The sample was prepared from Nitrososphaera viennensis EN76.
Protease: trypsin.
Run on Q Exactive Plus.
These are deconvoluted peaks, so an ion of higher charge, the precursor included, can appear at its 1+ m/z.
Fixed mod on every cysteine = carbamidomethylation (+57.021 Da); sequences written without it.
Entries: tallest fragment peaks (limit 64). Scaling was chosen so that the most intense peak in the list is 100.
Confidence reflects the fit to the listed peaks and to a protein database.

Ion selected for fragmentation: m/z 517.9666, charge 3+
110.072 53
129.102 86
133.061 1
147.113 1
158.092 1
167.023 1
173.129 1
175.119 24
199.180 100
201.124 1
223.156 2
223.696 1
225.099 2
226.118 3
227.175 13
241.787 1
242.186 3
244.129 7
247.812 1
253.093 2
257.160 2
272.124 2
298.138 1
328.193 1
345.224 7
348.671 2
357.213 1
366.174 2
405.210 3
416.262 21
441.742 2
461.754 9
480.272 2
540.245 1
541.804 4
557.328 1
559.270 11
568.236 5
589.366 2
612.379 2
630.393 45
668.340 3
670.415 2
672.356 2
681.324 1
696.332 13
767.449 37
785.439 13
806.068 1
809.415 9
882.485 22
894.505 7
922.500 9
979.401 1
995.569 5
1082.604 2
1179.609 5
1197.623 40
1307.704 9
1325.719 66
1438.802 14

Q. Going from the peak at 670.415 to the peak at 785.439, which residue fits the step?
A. That is a gap of 115.024, so it matches aspartate (D) (residue mass 115.027).

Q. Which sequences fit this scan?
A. {"LLKDSLDHITAAVR": "99%"}

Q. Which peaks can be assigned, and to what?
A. 199.180 = a2, 1325.719 = y12, 110.072 = imm(H), 630.393 = y6, 1197.623 = y11, 767.449 = y7, 175.119 = y1, 882.485 = y8, 416.262 = y4, 1438.802 = y13, 785.439 = b7, 227.175 = b2, 922.500 = b8, 1307.704 = y12-H2O, 461.754 = b8++, 345.224 = y3, 244.129 = int KD, 894.505 = a8, 1179.609 = y11-H2O, 995.569 = y9, 541.804 = y10++, 242.186 = int LK, 670.415 = b6, 253.093 = int DH, 257.160 = y2-NH3, 441.742 = y8++, 1082.604 = y10, 480.272 = y13+++, 612.379 = y6-H2O, 225.099 = int DH-CO, 357.213 = int LKD, 557.328 = b5, 158.092 = y1-NH3, 173.129 = int SL-CO, 201.124 = int SL